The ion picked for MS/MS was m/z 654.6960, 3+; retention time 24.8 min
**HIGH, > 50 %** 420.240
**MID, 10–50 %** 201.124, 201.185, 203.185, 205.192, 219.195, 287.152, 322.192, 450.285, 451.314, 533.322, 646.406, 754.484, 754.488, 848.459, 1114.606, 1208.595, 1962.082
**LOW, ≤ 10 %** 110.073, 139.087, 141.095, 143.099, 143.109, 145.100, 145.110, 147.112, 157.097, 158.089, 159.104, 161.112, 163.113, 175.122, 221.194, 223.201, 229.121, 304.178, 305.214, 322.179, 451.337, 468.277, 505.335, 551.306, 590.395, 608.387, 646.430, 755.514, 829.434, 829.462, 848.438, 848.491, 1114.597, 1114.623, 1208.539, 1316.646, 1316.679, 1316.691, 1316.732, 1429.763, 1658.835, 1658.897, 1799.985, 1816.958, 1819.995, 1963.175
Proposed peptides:
1) (itraq8)-DIISDTSGDFRK(itraq8) 99%
Elemental formula: C71[13C]14H140N22[15N]2O28
Precursor error: -0.9 ppm
Backbone bonds with an ion: 6 of 11
Taxon: Felis catus
Neutral mass: 1961.066 Da
Order not shown by the fragments: S4-D5, T6-D9, F10-R11
Ion assignments: tag ion (305.214), b1 (420.240), y1 (451.314), a2 (505.335), b2 (533.322), y2-NH3 (590.395), b3 (646.406), y3 (754.488), b5 (848.459), y7 (1114.623), b9 (1208.595), y9 (1316.679), y10 (1429.763), parent (1962.082)

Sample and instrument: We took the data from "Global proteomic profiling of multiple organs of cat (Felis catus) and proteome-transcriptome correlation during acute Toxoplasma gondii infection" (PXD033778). Taxon: Felis catus. The digesting enzyme was trypsin. Mass spectrometer used: TripleTOF 5600.